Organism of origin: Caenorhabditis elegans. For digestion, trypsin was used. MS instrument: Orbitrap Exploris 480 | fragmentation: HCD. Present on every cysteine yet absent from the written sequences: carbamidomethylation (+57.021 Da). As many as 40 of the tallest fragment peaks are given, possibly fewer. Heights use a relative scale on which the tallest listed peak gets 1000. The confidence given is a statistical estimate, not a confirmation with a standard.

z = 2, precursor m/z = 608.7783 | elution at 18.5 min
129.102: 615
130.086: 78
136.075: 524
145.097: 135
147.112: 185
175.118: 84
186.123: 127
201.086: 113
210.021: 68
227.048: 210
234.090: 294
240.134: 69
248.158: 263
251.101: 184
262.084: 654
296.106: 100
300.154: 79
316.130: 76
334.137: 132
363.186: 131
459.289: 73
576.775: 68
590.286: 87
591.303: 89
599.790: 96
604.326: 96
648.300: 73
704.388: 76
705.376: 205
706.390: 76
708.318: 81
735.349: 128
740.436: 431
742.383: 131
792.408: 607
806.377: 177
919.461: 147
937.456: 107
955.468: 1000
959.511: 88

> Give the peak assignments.
y(1) (147.112) | y(2) (248.158) | y(3) (363.186) | y(5) (604.326) | y(6) (705.376) | y(7) (792.408) | y(8) (955.468) | b(2) (262.084) | y(1)-H2O (129.102) | y(1)-NH3 (130.086) | y(8)-H2O (937.456) | a(2) (234.090) | int YS (251.101) | imm(Y) (136.075)

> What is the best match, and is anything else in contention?
TCYSTQLDTK [0.99]

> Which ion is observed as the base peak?
m/z 955.468 represents y(8), namely the last 8 residues (YSTQLDTK), charge 1+.

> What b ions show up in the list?
b2.